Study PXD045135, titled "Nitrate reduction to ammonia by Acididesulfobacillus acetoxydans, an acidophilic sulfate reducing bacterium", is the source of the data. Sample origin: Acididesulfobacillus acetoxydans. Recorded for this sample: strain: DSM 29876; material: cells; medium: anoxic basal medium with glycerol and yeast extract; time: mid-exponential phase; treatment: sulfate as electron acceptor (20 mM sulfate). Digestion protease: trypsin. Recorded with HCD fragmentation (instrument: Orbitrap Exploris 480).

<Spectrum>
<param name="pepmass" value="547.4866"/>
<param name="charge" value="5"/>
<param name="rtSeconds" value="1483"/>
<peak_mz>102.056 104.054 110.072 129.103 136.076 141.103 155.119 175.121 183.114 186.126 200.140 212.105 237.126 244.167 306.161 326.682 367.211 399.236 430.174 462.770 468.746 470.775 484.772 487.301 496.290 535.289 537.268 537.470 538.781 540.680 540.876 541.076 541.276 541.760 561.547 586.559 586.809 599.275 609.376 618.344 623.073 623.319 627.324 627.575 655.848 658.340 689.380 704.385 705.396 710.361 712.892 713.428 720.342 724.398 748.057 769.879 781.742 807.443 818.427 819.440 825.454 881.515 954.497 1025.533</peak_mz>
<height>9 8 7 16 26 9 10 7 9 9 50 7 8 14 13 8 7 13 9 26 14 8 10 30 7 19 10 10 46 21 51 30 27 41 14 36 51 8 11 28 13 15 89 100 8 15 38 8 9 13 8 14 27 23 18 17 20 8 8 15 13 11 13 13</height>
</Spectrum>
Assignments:
mz,ion
102.056,immonium E
104.054,immonium M
110.072,immonium H
136.076,immonium Y
175.121,y1
200.140,a2
306.161,y2
541.760,y8(2+)
599.275,y9(2+)
710.361,y17(3+)
720.342,y11(2+)
748.057,y18(3+)
769.879,y12(2+)
781.742,y19(3+)
First choice: NIYTILRSPHVNKDSREQFEMR (probable, 90%)
Modifications: none
Chemical formula: C118H189N37O36S
Monoisotopic mass: 2732.3817 Da
Precursor error: +5.5 ppm
Intensity explained: 21%
Bonds covered: 9 of 21
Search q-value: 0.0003
Protein: Small ribosomal subunit protein uS10 (rpsJ, A0A8S0X3J1)
Residues: 46-67
Taxon: Acididesulfobacillus acetoxydans
Observed mass: 2732.397 Da
Likely also present: RIEPLDTEAMAQIR [z=3] - b3 399.236, y4 487.301, b4 496.290, b5 609.376, y5 618.344, y6 689.380, b6 724.398, y7 818.427, b7 825.454, b8 954.497, b9 1025.533